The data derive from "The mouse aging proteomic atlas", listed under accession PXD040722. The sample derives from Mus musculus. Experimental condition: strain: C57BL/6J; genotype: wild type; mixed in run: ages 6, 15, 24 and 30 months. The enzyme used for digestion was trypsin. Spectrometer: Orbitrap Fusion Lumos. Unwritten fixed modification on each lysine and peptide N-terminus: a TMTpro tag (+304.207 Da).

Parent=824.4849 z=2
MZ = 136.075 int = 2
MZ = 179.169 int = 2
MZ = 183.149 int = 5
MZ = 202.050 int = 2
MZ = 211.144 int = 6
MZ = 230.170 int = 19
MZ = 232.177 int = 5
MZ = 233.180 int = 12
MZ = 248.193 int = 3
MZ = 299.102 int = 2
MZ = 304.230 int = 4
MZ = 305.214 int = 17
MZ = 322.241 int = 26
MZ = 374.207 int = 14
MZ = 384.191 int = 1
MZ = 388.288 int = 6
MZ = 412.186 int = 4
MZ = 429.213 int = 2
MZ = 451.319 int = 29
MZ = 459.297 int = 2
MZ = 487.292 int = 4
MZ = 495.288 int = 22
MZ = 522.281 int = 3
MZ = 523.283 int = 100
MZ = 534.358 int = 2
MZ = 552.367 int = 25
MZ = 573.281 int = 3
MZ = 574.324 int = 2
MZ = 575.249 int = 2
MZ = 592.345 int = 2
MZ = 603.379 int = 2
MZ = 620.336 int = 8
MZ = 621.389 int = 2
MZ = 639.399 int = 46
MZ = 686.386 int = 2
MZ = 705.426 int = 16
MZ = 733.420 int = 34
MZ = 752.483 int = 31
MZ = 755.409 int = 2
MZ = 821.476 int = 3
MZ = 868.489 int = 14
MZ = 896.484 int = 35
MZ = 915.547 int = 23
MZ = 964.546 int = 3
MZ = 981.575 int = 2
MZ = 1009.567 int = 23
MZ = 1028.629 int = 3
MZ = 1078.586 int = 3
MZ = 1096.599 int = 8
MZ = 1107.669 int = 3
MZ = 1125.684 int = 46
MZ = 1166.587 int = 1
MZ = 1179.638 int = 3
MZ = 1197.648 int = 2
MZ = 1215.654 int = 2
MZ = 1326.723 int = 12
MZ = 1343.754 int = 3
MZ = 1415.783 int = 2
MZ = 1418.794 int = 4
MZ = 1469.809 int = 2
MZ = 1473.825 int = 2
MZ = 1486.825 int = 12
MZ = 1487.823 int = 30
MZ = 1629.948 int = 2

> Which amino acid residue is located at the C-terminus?
Lysine, K.

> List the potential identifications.
W[Dioxidation]PLYLSTK
Conf.: 0.90
Close rivals: none found

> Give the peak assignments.
451.32 = y1 | 552.37 = y2 | 639.40 = y3 | 752.48 = y4 | 915.55 = y5 | 1028.63 = y6 | 1125.68 = y7 | 523.28 = b1 | 620.34 = b2 | 733.42 = b3 | 896.48 = b4 | 1009.57 = b5 | 1096.60 = b6 | 1197.65 = b7 | 534.36 = y2-H2O | 621.39 = y3-H2O | 1107.67 = y7-H2O | 1078.59 = b6-H2O | 1179.64 = b7-H2O | 495.29 = a1 | 592.35 = a2 | 705.43 = a3 | 868.49 = a4 | 981.58 = a5 | 183.15 = internal PL-CO | 211.14 = internal PL | 374.21 = internal PLY | 487.29 = internal PLYL | 574.32 = internal PLYLS | 136.08 = Imm-Y | 305.21 = cleaved tag